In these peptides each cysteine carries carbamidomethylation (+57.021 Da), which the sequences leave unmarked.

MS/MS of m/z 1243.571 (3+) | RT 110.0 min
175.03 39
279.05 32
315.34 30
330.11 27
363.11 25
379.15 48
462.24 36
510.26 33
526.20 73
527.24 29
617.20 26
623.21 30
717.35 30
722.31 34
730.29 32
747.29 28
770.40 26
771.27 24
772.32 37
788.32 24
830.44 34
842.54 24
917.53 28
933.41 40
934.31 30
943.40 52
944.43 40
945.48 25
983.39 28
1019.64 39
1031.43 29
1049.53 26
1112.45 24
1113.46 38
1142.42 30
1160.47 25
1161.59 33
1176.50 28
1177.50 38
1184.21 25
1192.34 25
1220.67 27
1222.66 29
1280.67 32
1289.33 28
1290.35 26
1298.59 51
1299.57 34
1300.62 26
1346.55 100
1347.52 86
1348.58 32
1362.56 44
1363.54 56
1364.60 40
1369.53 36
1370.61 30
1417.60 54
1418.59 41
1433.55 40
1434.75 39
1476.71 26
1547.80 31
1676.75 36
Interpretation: FMLNGALTIGTMDGANVEM[+15.9949]AEEAGEENFFIFGMR
Assignment confidence: weak
Other contenders: FMLNGALTIGTM[+15.9949]DGANVEMAEEAGEENFFIFGMR - very weak
Precursor neutral mass: 3727.691 Da
Fragment ions (top candidate): y1 = 175.03, y3 = 363.11, y4 = 510.26, y5 = 623.21, y6 = 770.40, y7 = 917.53, y8 = 1031.43, y9 = 1160.47, y10 = 1289.33, y11 = 1346.55, y12 = 1417.60, b2 = 279.05, b7 = 747.29, b23++ = 1192.34, b24++ = 1220.67, y9-H2O = 1142.42, b6-NH3 = 617.20, b15-NH3 = 1476.71, a12 = 1222.66, b19-H2O++ or b19-NH3++ = 983.39, y10 M+1 = 1290.35, y11 M+1 = 1347.52, y12 M+1 = 1418.59

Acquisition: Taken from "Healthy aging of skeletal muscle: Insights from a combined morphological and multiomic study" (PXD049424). The material is from Homo sapiens. Recorded for this sample: material: skeletal muscle biopsy; clinical group: healthy (no neuromuscular disorder); extract: whole tissue protein lysate, tryptic digest. Enzymatic digestion was performed using trypsin. Fragmentation by HCD; spectra measured on Orbitrap Fusion Lumos. Fragment masses are of low resolution, good to about 0.5 m/z.